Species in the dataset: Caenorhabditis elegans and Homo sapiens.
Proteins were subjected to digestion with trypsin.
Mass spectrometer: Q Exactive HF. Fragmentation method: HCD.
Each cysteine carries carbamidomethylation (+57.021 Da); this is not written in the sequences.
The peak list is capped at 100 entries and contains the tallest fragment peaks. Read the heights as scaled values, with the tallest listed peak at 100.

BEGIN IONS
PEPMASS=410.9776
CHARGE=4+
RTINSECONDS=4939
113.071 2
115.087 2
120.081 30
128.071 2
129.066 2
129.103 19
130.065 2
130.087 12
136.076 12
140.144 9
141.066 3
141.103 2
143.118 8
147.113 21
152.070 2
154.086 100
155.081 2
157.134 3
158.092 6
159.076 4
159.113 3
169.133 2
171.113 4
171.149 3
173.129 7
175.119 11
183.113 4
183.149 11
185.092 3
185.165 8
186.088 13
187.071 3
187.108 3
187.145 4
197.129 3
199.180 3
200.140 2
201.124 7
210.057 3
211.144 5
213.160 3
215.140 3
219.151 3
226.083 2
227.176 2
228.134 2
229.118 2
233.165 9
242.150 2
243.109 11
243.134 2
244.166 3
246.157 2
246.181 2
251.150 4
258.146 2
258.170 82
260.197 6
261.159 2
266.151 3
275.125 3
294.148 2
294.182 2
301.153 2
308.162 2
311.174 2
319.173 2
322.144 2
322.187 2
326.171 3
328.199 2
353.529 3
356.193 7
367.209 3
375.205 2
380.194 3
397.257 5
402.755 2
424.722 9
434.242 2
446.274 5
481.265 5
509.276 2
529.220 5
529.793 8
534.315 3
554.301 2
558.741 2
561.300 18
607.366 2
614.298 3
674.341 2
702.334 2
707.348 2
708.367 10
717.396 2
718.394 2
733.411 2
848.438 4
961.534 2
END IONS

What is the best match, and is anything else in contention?
NAGLLNPLDAQHHLK
Chance of being right: 0.99

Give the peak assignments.
129.103 y1-H2O+; 130.087 y1-NH3+; 147.113 y1+; 158.092 a2+; 186.088 b2+; 226.083 b3-NH3+; 243.109 b3+; 260.197 y2+; 328.199 a4+; 353.529 y9+++; 356.193 b4+; 367.209 y6++; 397.257 y3+; 424.722 y7++; 481.265 y8++; 529.793 y9++; 534.315 y4+; 733.411 y6+; 848.438 y7+